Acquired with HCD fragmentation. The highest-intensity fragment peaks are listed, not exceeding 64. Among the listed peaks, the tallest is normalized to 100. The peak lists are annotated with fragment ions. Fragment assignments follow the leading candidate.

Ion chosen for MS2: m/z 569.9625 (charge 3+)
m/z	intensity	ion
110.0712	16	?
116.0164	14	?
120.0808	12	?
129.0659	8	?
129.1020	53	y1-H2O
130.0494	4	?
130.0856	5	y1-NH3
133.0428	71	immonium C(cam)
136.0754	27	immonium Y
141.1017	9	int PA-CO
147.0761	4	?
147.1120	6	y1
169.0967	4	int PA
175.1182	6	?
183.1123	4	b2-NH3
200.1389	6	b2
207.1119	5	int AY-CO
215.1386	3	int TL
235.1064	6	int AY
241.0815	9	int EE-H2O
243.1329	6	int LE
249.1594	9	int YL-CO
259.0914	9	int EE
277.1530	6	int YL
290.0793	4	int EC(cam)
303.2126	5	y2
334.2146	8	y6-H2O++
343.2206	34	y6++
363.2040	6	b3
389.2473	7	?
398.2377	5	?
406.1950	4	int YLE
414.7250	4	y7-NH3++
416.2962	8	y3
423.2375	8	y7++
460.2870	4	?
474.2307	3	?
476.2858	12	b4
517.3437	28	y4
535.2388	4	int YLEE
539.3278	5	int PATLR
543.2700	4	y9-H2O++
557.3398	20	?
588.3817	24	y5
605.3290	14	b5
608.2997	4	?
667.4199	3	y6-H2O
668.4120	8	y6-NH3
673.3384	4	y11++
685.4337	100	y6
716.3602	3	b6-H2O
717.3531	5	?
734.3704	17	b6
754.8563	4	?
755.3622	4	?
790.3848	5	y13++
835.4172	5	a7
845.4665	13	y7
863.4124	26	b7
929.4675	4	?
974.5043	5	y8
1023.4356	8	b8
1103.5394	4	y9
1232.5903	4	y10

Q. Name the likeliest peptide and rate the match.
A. KAYLEEEC(cam)PATLRK - 99%

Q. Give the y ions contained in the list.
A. y1, y2, y3, y4, y5, y6, y7, y8, y9, y10, y11 and y13.

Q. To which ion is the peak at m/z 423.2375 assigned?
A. What appears at m/z 423.2375 is y7++, namely the last 7 residues (CPATLRK), charge 2+.

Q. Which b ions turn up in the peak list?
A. b2, b3, b4, b5, b6, b7 and b8.